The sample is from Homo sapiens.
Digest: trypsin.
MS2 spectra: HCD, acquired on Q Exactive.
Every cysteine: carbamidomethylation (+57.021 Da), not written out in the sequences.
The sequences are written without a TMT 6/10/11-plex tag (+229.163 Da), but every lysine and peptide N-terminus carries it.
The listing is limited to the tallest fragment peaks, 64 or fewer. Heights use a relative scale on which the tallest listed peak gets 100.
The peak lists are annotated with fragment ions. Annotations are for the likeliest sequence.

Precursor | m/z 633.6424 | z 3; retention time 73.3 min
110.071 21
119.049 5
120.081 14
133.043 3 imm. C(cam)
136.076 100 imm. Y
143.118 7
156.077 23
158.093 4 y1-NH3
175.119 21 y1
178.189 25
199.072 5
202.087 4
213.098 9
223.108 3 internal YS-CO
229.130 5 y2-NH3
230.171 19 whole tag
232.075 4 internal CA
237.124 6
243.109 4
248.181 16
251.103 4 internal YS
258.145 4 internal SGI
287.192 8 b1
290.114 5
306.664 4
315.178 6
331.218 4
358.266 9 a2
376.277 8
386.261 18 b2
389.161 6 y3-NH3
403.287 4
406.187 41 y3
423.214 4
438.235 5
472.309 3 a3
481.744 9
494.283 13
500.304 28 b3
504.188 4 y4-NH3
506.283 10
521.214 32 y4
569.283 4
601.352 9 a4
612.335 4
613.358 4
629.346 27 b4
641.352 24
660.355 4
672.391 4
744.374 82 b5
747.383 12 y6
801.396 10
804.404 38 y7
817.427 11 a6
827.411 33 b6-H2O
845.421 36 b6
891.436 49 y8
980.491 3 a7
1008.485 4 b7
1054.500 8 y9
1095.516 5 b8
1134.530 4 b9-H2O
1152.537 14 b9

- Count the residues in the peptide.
  Length: 15 residues.

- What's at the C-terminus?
  R = arginine.

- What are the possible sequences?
  GVNEDTYSGILDCAR
Confidence: 99%
Other possibilities: none close

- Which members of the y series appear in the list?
  y1, y3, y4, y6, y7, y8 and y9.

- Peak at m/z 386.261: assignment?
  The identity of the m/z 386.261 peak is b2: the first 2 residues (GV), charge 1+.

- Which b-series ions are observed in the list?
  b1, b2, b3, b4, b5, b6, b7, b8 and b9.